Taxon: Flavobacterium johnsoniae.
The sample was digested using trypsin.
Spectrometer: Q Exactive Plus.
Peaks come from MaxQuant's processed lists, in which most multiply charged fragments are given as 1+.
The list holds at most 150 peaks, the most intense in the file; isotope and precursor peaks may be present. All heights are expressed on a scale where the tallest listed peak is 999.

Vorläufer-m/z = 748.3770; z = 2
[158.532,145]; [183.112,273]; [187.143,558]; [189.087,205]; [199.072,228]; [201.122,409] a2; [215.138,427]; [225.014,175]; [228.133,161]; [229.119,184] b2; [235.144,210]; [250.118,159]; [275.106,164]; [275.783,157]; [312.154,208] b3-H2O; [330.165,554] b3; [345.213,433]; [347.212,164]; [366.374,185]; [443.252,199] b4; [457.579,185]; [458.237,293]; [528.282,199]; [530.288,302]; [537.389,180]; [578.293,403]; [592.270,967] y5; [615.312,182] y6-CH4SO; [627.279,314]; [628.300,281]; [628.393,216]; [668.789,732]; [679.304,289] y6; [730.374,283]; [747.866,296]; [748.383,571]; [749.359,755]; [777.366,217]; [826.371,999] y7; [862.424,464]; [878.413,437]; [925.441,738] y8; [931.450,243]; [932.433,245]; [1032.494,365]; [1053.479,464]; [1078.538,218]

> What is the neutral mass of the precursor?
Result 1494.739 Da; calc: (m/z − 1.00728) × 2.

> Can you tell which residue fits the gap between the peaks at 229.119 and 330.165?
A gap of 101.046 fits threonine (T), residue mass 101.048.

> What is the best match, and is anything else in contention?
IDTIQVFSPSM[+15.9949]NK
Confidence in the match: 99%
Not ruled out: none found

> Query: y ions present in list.
y5, y6, y7 and y8.

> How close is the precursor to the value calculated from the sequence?
The error is +0.4 ppm, given a calculated m/z of 748.3767.

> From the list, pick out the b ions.
b2, b3 and b4.